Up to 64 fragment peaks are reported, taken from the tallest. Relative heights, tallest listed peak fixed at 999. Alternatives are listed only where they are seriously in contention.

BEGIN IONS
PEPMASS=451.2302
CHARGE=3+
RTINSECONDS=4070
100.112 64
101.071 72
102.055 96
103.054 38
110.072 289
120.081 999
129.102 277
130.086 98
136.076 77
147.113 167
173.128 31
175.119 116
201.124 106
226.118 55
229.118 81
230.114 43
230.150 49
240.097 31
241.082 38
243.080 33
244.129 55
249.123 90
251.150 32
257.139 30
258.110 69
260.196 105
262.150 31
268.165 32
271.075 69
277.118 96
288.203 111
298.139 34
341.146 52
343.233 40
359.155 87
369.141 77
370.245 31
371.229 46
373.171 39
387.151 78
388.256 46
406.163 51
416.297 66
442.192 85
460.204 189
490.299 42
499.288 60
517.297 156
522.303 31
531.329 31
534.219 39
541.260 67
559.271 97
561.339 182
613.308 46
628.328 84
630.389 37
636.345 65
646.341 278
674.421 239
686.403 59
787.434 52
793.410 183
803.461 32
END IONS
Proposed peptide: N(deam)KDTVFEEQIK [0.98]
Modifications: deamidation on N1; Calculated mass: 1350.6667 Da; Precursor mass error: +1.5 ppm; Intensity explained: 66%; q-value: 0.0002; Taxon: Mus musculus; Neutral mass: 1350.669 Da
Ion assignments: 147.11 (y1+), 260.20 (y2+), 388.26 (y3+), 517.30 (y4+), 646.34 (y5+), 793.41 (y6+), 244.13 (b2+), 359.16 (b3+), 460.20 (b4+), 559.27 (b5+), 129.10 (y1-H2O+), 130.09 (y1-NH3+), 370.25 (y3-H2O+), 371.23 (y3-NH3+), 499.29 (y4-H2O+), 628.33 (y5-H2O+), 226.12 (b2-H2O+), 341.15 (b3-H2O+), 442.19 (b4-H2O+), 541.26 (b5-H2O+), 173.13 (int. TV-CO), 201.12 (int. TV), 230.11 (int. EQ-CO), 240.10 (int. EQ-H2O), 249.12 (int. FE-CO), 258.11 (int. EQ), 277.12 (int. FE), 369.14 (int. EEQ-H2O), 387.15 (int. EEQ), 406.16 (int. FEE), 534.22 (int. FEEQ), 101.07 (imm Q), 102.06 (imm E), 120.08 (imm F)

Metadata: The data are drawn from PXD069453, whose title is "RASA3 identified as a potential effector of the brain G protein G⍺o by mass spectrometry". The sample originates from Mus musculus. Conditions of this sample: material: whole brain lysate immunoprecipitate; treatment: anti-Gαo IP, GDP; dose: 100 µM nucleotide; extract: gel plug in-gel tryptic digest. Proteins were digested with trypsin. Recorded with HCD fragmentation (instrument: Q Exactive Plus).